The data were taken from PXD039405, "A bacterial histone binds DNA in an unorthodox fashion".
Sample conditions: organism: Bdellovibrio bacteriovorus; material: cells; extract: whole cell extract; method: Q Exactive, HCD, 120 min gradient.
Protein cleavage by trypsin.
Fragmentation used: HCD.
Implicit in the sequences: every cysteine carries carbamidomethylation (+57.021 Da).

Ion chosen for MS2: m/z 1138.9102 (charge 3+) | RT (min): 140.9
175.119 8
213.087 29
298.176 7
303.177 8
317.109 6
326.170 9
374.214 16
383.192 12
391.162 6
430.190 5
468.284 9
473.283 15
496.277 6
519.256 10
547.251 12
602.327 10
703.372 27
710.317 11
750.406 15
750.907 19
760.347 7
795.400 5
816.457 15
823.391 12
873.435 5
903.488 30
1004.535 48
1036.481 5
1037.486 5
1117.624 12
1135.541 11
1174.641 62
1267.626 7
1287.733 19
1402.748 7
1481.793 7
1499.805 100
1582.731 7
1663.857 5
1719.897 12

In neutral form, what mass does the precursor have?
M = (m/z − 1.00728) × 3 = 3413.709 Da.

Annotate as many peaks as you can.
y1+ = 175.119, PD internal = 213.087, y2+ = 303.177, SND internal = 317.109, PDI internal = 326.170, y3+ = 374.214, PDIG internal = 383.192, b4+ = 391.162, LSND internal = 430.190, y4+ = 473.283, PDIGL internal = 496.277, a6+ = 519.256, b6+ = 547.251, y5+ = 602.327, y6+ = 703.372, b7+ = 710.317, y14++ = 750.406, y14++ iso1 = 750.907, a8+ = 795.400, y7+ = 816.457, b8+ = 823.391, y8+ = 903.488, y9+ = 1004.535, b11-H2O+ = 1036.481, b11-H2O+ iso1 = 1037.486, y10+ = 1117.624, b12-H2O+ = 1135.541, y11+ = 1174.641, y12+ = 1287.733, y13+ = 1402.748, y14-H2O+ = 1481.793, y14+ = 1499.805, b16+ = 1582.731, y16+ = 1719.897

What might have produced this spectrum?
AGFDGVYISGSVLSNDLGYPDIGLTSLTEVAQR
Match probability: 0.99

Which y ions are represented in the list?
y1, y2, y3, y4, y5, y6, y7, y8, y9, y10, y11, y12, y13, y14 and y16.